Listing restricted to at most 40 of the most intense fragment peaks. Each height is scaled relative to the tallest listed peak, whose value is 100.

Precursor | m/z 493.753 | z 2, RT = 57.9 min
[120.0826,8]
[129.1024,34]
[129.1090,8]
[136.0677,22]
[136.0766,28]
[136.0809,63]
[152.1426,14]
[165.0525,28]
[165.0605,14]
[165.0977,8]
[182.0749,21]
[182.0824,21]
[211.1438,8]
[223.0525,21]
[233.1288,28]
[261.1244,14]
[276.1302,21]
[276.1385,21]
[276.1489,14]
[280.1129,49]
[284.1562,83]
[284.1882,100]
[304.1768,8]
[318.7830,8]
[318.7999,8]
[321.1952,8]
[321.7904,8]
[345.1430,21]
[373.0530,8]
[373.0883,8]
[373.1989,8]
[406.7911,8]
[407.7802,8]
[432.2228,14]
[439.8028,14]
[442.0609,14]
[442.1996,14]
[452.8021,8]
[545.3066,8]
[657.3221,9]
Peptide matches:
* GVFQLPYY (confidence 99%)
Modified residues: none; Intensity explained: 18%; Bonds covered: 4 of 7; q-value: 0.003; Observed mass: 985.491 Da
Explained peaks: 182.0824 y1 +Y | 345.1430 y2 +Y | 442.1996 y3 +P | 432.2228 b4 | 545.3066 b5 +L | 129.1024 a2 | 120.0826 F immonium | 136.0766 Y immonium

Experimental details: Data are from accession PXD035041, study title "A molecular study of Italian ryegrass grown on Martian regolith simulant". The sample under study is from Lolium multiflorum. Experimental condition: material: root. Protease used: trypsin. Instrument used: TripleTOF 6600.